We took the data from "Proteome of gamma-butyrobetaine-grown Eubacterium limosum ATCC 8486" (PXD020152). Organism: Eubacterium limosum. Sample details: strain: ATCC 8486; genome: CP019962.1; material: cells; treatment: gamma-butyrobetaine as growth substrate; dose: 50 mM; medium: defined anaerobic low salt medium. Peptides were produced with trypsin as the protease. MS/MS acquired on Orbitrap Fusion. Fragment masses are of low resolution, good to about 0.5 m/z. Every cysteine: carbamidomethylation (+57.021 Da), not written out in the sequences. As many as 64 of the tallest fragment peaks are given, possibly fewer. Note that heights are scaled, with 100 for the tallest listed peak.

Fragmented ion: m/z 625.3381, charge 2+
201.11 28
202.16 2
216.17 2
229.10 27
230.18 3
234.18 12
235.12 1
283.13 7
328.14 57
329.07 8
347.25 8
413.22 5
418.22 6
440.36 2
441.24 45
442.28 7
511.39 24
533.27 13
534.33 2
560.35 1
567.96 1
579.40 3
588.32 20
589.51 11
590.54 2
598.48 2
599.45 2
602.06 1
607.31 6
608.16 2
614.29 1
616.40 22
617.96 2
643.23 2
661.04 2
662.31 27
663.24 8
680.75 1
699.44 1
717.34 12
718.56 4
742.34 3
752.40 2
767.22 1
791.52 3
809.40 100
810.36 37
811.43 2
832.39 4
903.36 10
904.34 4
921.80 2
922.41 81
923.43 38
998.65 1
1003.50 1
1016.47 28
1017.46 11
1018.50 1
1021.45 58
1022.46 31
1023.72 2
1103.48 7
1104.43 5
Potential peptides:
  DIVIFEDALSK - confident
PTMs: none; Elemental formula: C57H92N12O19; Monoisotopic mass: 1248.6602 Da; Error: +1.2 ppm; Intensity explained: 90%
Fragment matches: {"y7": 809.40, "y8": 922.41, "y9": 1021.45, "b3": 328.14, "b4": 441.24, "y8 isotope": 923.43, "y7 isotope": 810.36, "y9 isotope": 1022.46, "b9": 1016.47, "a2": 201.11, "y6": 662.31, "b2": 229.10, "y9 2+": 511.39, "prec-H2O 2+": 616.40, "b5": 588.32, "y5": 533.27, "y2": 234.18, "b6": 717.34, "b9 isotope": 1017.46, "b8": 903.36, "y3": 347.25, "y6 isotope": 663.24, "b4 isotope": 442.28, "b10": 1103.48, "y4": 418.22, "a4": 413.22, "b10 isotope": 1104.43, "b7": 832.39, "b8 isotope": 904.34, "y7-H2O": 791.52, "y5 isotope": 534.33}